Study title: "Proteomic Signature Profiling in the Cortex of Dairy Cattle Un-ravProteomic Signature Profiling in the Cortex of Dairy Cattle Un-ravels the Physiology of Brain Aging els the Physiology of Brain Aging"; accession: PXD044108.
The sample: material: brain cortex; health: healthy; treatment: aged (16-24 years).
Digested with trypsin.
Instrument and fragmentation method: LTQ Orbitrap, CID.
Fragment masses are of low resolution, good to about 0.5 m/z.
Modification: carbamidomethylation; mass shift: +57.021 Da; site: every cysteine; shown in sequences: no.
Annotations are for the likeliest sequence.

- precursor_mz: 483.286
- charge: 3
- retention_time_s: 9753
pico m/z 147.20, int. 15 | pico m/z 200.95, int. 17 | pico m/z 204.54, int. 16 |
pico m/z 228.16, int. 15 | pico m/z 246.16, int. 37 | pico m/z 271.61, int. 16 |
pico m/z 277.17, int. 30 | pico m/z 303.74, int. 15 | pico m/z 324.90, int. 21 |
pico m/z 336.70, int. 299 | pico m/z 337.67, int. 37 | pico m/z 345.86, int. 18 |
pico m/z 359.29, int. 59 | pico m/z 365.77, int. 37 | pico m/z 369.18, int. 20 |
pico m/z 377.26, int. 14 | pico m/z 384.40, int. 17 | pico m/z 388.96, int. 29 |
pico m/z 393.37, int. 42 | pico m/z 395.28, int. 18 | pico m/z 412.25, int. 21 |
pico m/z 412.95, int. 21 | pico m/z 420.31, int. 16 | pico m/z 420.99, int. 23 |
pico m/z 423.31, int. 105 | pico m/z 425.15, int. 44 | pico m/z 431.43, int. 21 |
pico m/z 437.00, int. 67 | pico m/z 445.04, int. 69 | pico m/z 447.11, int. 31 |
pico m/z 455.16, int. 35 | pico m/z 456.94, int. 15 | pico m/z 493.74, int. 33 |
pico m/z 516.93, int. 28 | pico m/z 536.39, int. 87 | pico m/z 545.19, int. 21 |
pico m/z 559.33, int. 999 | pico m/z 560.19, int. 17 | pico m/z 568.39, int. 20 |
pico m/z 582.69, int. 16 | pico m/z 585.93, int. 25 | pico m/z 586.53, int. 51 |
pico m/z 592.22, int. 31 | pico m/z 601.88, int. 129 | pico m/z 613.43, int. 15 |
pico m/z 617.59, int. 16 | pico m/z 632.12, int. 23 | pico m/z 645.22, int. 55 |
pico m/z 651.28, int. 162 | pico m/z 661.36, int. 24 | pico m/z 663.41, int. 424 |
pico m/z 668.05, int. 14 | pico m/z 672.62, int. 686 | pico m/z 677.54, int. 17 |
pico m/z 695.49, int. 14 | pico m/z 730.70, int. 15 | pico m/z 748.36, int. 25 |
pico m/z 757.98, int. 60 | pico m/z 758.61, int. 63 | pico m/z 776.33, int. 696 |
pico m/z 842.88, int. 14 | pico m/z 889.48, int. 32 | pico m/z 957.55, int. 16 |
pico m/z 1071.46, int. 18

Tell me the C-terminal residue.
K (lysine).

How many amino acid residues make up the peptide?
A total of 13 residues.

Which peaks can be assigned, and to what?
246.16 -> y2 +VK, 359.29 -> y3 +L, 559.33 -> y5 +SL, 672.62 -> y6 +I, 336.70 -> y6^2, 393.37 -> y7^2 +L, 586.53 -> y11^2, 277.17 -> b2 +IY, 663.41 -> b6, 776.33 -> b7 +L, 388.96 -> b7^2, 889.48 -> b8 +I, 601.88 -> b11^2 +SLL, 651.28 -> b12^2 +V, 536.39 -> b10-H2O^2, 560.19 -> y5 13C

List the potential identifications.
IYVDDGLISLLVK
Match probability: 99%

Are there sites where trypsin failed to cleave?
The peptide contains none.

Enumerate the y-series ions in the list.
y2, y3, y5, y6, y7 and y11.

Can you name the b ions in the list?
b2, b6, b7, b8, b11 and b12.

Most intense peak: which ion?
m/z 559.33 corresponds to y5, i.e. the last 5 residues (SLLVK), charge 1+.